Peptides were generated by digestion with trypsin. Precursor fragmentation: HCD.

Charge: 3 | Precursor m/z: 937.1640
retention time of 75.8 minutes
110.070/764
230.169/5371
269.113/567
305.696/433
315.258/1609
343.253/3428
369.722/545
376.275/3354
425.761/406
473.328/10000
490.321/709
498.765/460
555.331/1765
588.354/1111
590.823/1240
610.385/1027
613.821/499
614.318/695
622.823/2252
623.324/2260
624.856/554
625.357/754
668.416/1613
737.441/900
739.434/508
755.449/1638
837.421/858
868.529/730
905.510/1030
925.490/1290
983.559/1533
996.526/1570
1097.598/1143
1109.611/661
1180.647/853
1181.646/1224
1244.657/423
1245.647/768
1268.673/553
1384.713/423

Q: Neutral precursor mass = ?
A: 2808.470 Da, from (m/z − 1.00728) × 3.

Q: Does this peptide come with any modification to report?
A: Yes, the peptide bears a TMT 6/10/11-plex tag on the N-terminus, oxidation on M9 and a TMT 6/10/11-plex tag on K22.

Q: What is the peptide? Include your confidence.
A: [TMT6plex]-LPDLSLDNM[Oxidation]IGQSAIAGEEHPK[TMT6plex], firm

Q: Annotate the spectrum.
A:
110.070,H immonium
230.169,cleaved tag
305.696,y3^2
315.258,a1
343.253,b1
376.275,y1
473.328,y2
498.765,y7^2
555.331,b3
590.823,y9^2
610.385,y3
668.416,b4
737.441,b5-H2O
739.434,y4
755.449,b5
868.529,b6
925.490,y6
983.559,b7
996.526,y7
1097.598,b8
1109.611,y8
1180.647,y9
1181.646,y9+i

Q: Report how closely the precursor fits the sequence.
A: The error is -1.1 ppm relative to the theoretical m/z of 937.1651.

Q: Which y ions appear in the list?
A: y1, y2, y3, y4, y6, y7, y8 and y9.

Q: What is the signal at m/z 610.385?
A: At m/z 610.385 the ion is y3, which denotes the last 3 residues (HPK), charge 1+.